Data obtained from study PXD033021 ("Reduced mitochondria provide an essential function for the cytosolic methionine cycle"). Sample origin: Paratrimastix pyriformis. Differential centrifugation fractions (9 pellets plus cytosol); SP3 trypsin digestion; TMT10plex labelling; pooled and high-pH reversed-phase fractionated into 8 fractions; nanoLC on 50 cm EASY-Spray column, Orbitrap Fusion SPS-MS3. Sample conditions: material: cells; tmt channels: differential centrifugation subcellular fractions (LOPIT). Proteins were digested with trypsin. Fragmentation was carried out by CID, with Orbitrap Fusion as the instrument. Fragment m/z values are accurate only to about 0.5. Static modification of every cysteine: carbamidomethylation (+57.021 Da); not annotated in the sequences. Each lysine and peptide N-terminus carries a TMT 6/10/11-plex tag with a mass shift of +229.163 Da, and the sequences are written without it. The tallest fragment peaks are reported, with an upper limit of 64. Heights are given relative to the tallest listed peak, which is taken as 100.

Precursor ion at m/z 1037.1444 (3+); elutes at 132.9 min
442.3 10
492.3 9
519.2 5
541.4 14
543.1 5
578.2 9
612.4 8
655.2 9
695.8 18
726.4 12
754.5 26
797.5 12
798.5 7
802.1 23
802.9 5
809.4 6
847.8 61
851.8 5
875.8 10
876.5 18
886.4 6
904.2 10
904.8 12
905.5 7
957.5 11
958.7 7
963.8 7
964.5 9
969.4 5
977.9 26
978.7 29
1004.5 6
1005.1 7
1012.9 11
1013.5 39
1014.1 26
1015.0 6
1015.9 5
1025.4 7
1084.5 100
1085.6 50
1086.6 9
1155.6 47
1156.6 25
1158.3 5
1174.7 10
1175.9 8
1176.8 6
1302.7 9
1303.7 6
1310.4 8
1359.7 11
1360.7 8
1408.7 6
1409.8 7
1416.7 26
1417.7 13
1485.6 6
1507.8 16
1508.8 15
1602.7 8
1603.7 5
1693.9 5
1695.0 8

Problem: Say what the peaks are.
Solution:
- y4+, 492.3
- y5+, 655.2
- y6+, 726.4
- y7+, 886.4
- y9+, 1084.5
- y9++, 543.1
- y10+, 1155.6
- y11+, 1302.7
- y12+, 1359.7
- y13+, 1416.7
- y14+, 1602.7
- y14++, 802.1
- b2+, 442.3
- b3+, 541.4
- b4+, 612.4
- b6+, 797.5
- b7+, 957.5
- b9+, 1174.7
- b11+, 1408.7
- b12+, 1507.8
- b12++, 754.5
- b13+, 1693.9
- b13++, 847.8
- b15++, 904.8
- b16++, 977.9
- b17++, 1013.5
- b17-H2O++, 1004.5
- b6+ isotope, 798.5
- y9+ isotope, 1085.6
- b9+ isotope, 1175.9
- y11+ isotope, 1303.7
- y12+ isotope, 1360.7
- b11+ isotope, 1409.8
- y13+ isotope, 1417.7
- b12+ isotope, 1508.8
- y14+ isotope, 1603.7

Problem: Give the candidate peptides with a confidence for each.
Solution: LVVANACGCSM(ox)VWGGFAPTCAYTTDR
Assignment confidence: almost certain